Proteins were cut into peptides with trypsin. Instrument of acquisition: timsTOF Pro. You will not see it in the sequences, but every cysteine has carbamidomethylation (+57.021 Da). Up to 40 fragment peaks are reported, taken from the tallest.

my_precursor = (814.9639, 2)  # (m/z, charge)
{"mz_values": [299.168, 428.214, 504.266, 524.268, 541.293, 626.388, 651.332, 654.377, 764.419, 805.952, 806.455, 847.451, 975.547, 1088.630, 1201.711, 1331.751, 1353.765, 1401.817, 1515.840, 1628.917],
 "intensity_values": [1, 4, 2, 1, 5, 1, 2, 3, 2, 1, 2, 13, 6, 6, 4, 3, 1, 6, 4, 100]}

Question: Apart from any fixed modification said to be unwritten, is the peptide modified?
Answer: No reportable modification.

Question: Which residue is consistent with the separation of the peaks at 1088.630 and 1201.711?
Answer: It works out to 113.081, which fits leucine or isoleucine (L/I) (residue mass 113.084).

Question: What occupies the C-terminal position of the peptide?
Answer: K (lysine).

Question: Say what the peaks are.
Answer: precursor at 1628.917; y7 at 847.451; y12 at 1401.817; y9 at 1088.630; y8 at 975.547; b5 at 541.293; b4 at 428.214; y13 at 1515.840; y10 at 1201.711; b6 at 654.377; precursor-NH3²⁺ at 806.455; y5 at 651.332; y4 at 504.266; b5-NH3 at 524.268; b3 at 299.168; b12 at 1353.765; precursor-H2O²⁺ at 805.952; a6 at 626.388

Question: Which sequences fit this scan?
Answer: LNAEIIKPVFLDEK [secure]

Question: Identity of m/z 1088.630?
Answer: At m/z 1088.630: y9, corresponding to the last 9 residues (IKPVFLDEK), charge 1+.

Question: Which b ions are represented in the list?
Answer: b3, b4, b5, b6 and b12.

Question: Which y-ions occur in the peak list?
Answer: y4, y5, y7, y8, y9, y10, y12 and y13.